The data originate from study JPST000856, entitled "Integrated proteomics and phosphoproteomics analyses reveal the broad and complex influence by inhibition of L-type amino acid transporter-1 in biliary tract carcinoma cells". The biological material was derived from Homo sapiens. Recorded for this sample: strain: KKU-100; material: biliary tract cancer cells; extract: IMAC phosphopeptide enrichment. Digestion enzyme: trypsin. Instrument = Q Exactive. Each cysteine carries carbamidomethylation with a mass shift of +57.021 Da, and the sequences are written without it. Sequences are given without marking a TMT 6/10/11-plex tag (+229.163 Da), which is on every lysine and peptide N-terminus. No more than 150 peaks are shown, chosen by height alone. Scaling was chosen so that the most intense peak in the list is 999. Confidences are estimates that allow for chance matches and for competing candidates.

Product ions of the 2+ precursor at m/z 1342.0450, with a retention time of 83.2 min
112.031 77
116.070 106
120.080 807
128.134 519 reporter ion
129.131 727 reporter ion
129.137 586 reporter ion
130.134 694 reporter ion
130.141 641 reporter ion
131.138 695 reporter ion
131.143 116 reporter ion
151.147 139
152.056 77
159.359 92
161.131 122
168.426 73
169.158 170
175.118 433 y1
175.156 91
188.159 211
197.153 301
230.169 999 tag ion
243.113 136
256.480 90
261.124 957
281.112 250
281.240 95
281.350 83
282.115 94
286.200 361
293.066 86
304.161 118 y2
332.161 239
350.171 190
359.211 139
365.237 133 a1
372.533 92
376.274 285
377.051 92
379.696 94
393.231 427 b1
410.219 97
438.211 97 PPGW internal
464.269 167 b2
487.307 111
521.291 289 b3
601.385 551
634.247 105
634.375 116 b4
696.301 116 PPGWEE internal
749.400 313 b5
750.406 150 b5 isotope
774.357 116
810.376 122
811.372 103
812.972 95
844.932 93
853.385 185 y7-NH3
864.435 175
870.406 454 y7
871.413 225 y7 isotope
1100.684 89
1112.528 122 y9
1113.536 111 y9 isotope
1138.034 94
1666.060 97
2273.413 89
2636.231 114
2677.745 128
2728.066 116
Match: YAGLDDT[Phospho]DS[Phospho]EDELPPGWEER (confidence 99%)
Molecular formula: C106[13C]4H162N25[15N]O48P2 | Monoisotopic mass: 2682.0615 Da | Cleavages seen: 9 of 19 | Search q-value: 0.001